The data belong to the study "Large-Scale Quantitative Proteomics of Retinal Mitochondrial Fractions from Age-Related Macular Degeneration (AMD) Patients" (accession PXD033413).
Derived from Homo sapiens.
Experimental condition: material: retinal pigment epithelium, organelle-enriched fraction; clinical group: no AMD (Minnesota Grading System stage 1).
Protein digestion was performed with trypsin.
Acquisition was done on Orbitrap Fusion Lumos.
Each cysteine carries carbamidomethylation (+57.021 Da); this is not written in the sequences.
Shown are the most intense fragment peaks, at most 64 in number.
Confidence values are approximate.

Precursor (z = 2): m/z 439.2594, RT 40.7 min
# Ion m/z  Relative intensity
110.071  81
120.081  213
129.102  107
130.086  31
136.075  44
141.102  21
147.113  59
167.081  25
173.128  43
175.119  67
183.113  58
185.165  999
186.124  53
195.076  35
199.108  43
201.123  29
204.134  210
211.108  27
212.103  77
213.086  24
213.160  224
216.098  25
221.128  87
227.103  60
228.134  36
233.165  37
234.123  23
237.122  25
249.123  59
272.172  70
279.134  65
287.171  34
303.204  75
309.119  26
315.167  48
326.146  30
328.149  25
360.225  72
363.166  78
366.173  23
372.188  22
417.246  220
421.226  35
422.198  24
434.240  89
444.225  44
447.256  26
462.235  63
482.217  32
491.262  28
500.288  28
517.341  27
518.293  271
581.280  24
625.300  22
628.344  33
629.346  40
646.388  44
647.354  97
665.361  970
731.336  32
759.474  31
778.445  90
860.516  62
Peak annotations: imm. F at 120.08, y1-H2O at 129.10, y1-NH3 at 130.09, y1 at 147.11, a2 at 185.17, y2-H2O at 186.12, y2 at 204.13, b2 at 213.16, int(TGG) at 216.10, int(FT-CO) at 221.13, int(FT) at 249.12, y3 at 303.20, int(TGGV) at 315.17, b3 at 360.23, int(FTGG) at 363.17, y5 at 417.25, b5-H2O at 500.29, b5 at 518.29, y7-H2O at 647.35, y7 at 665.36, y8 at 778.45
Peptide candidates:
1. VIFTGGVGK [99%]
Mods: none
Elemental formula: C41H68N10O11
Theoretical neutral mass: 876.5069 Da
Precursor error: -3.0 ppm
Cleavages seen: 8 of 8
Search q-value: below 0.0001
Organism: Homo sapiens
Residues the ladder does not order: none